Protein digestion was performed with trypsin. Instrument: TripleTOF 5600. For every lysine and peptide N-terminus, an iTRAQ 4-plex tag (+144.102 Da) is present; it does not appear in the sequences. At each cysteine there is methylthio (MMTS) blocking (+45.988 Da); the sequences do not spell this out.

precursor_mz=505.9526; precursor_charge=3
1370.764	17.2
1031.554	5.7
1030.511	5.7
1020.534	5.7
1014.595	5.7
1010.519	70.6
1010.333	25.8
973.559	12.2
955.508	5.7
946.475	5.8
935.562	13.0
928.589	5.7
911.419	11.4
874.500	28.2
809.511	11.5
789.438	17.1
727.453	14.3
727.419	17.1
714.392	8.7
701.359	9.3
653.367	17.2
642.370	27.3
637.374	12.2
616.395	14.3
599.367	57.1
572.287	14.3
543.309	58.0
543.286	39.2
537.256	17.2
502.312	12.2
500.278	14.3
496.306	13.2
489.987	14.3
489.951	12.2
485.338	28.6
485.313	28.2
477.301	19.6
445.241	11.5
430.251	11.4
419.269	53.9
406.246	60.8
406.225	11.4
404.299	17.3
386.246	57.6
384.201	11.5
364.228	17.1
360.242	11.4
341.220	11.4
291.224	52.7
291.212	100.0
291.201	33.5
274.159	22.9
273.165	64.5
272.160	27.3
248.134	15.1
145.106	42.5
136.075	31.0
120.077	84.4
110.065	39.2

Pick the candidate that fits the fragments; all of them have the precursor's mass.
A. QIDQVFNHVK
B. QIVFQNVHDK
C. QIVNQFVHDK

(C)

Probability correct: 99%
Peak assignments: y1 291.212, y2 406.246, y3 543.309, y4 642.370, y5 789.438, y7 1031.554, b1 273.165, b2 386.246, b3 485.313, b4 599.367, b5 727.419, b6 874.500, b7 973.559, parent-NH3³⁺ 500.278, int(FVH) 384.201